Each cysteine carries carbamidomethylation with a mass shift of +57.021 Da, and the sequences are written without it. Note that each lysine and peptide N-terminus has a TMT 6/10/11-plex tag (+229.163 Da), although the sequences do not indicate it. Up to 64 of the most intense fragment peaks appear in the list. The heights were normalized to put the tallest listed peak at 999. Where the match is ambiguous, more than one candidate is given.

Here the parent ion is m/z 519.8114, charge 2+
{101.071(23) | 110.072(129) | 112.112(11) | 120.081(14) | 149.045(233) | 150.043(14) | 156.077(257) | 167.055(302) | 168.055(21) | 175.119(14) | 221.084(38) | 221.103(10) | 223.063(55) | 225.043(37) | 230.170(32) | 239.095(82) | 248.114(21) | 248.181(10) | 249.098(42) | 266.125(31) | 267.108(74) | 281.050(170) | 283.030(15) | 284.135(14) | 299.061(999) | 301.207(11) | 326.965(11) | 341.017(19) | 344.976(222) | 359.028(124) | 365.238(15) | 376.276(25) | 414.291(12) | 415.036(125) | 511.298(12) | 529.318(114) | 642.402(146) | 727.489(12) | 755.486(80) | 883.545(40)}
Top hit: ALDLIQH
How sure: confident, 99%
Modifications: only the fixed ones
Theoretical neutral mass: 1037.6072 Da
Mass error: +1.0 ppm
Intensity explained: 27%
Cleavages seen: 6 of 6
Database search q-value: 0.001
Protein match: 5-methyltetrahydropteroyltriglutamate--homocysteine methyltransferase (metE, A0ABX6NJU3)
Location: 300-306
Taxon: Oceanidesulfovibrio marinus
Peptide ends: one end was not made by the enzyme
Residues whose order the peaks leave open: none
Ions assigned: y1+ = 156.077, y2+ = 284.135, b1+ = 301.207, b2+ = 414.291, b3+ = 529.318, b4+ = 642.402, b5+ = 755.486, b6+ = 883.545, y2-H2O+ = 266.125, y2-NH3+ = 267.108, a5+ = 727.489, prec-NH3++ = 511.298, Q immonium = 101.071, H immonium = 110.072, cleaved tag = 230.170

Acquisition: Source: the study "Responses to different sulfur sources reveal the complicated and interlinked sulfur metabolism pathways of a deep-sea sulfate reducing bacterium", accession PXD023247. The sample under study is from Oceanidesulfovibrio marinus. A sulfate-reducing bacterium isolated from deep-sea cold seep sediment was grown in sulfate-reducing medium with different added sulfur sources (sulfate, thiosulfate, sulfite, sulfide) or incubated in situ at a cold seep versus the laboratory, and its proteome was compared by TMT-labelled quantitative proteomics. The runs are high-pH reverse-phase fractions of a pooled TMT-labelled peptide mixture. Cleavage enzyme: trypsin. The fragmentation method was HCD, and the measurements were made on Q Exactive Plus.